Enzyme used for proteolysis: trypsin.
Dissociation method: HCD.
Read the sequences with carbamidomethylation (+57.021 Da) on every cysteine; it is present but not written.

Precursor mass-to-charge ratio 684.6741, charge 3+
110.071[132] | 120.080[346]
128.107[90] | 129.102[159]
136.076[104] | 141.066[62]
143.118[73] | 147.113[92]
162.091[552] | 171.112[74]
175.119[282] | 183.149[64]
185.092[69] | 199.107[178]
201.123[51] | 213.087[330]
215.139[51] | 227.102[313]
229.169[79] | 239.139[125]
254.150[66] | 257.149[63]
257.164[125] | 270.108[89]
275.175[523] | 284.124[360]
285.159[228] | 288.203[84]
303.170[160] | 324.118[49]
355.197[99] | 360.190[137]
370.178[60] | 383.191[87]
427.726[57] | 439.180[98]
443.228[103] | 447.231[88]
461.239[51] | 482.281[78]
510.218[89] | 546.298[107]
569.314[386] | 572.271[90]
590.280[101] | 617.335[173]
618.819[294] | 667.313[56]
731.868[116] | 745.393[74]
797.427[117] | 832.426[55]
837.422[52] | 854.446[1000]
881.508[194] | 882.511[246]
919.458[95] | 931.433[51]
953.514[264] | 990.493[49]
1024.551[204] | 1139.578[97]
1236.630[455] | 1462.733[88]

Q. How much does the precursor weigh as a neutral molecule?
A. M = (m/z − 1.00728) × 3 = 2051.000 Da.

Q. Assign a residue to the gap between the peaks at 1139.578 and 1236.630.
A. The difference is 97.052, which corresponds to proline (P), residue mass 97.053.

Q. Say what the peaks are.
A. 175.119: y1, 288.203: y2, 482.281: y4, 569.314: y5, 285.159: y5++, 797.427: y7, 854.446: y8, 427.726: y8++, 953.514: y9, 1024.551: y10, 1139.578: y11, 1236.630: y12, 618.819: y12++, 1462.733: y14, 731.868: y14++, 303.170: b2, 360.190: b3, 461.239: b4, 590.280: b5, 667.313: y6-NH3, 837.422: y8-NH3, 443.228: b4-H2O, 572.271: b5-H2O, 162.091: a1, 275.175: a2, 143.118: internal LG-CO, 171.112: internal LG, 185.092: internal PD-CO, 199.107: internal EP-CO, 213.087: internal PD, 227.102: internal EP, 284.124: internal PDA, 383.191: internal PDAV, 439.180: internal PEPD, 510.218: internal PEPDA, 110.071: imm H, 120.080: imm F

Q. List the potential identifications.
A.
- [+42.0106]-FLGTEPEPDAVGLDSGHIR - almost certain, 99%